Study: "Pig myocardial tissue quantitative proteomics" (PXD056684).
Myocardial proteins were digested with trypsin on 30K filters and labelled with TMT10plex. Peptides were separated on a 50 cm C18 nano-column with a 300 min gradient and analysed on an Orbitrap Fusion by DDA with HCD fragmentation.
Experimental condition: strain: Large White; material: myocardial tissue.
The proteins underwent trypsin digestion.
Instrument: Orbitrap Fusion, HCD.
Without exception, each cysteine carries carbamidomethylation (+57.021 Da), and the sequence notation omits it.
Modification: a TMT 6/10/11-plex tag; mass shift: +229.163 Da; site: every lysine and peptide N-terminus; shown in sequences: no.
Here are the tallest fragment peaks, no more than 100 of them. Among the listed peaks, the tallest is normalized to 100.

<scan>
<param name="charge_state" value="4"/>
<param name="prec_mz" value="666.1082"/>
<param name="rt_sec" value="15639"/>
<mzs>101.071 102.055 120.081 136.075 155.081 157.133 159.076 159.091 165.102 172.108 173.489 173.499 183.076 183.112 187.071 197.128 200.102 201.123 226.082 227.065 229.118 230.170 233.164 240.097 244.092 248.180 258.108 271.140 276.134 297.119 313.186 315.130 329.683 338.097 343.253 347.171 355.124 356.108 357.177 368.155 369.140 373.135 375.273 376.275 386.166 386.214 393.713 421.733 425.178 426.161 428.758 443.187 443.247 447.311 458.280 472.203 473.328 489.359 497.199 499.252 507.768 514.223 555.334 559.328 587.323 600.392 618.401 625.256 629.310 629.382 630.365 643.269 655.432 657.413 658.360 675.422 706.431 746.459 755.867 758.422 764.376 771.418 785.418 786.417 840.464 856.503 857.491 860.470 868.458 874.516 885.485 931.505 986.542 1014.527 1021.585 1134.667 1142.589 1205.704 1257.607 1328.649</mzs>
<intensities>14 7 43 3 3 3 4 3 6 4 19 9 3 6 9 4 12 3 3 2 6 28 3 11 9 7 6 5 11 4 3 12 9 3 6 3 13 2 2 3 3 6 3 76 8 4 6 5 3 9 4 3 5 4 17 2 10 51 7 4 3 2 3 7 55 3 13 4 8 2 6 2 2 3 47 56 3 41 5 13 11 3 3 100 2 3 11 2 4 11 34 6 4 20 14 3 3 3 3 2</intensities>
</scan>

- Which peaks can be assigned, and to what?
  376.275 is y1+, 489.359 is y2+, 618.401 is y3+, 675.422 is y4+, 746.459 is y5+, 874.516 is y6+, 1021.585 is y7+, 1134.667 is y8+, 1205.704 is y9+, 343.253 is b1+, 458.280 is b2+, 587.323 is b3+, 658.360 is b4+, 786.417 is b5+, 885.485 is b6+, 1014.527 is b7+, 1142.589 is b8+, 1257.607 is b9+, 1328.649 is b10+, 600.392 is y3-H2O+, 657.413 is y4-H2O+, 856.503 is y6-H2O+, 857.491 is y6-NH3+, 428.758 is y6-H2O++, 868.458 is b6-NH3+, 559.328 is a3+, 630.365 is a4+, 758.422 is a5+, 159.076 is internal DA-CO, 172.108 is internal AQ-CO, 187.071 is internal DA, 200.102 is internal AQ, 201.123 is internal VE-CO, 229.118 is internal VE, 240.097 is internal EQ-H2O, 244.092 is internal QD, 258.108 is internal EQ, 271.140 is internal AQA, 276.134 is internal FQ, 313.186 is internal QAL, 315.130 is internal QDA, 347.171 is internal FQA, 355.124 is internal EQD-H2O, 357.177 is internal QVE, 373.135 is internal EQD, 386.166 is internal DAQA, 443.187 is internal QDAQ, 472.203 is internal VEQD, 101.071 is immonium Q, 102.055 is immonium E, 120.081 is immonium F, 230.170 is whole tag

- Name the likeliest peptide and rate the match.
  IDEAQVEQDAQALFQAGELK (99%)

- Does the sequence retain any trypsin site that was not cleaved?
  None were missed.

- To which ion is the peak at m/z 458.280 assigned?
  The peak at m/z 458.280 comes from b2+, that is, the first 2 residues (ID), charge 1+.

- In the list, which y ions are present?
  y1, y2, y3, y4, y5, y6, y7, y8 and y9.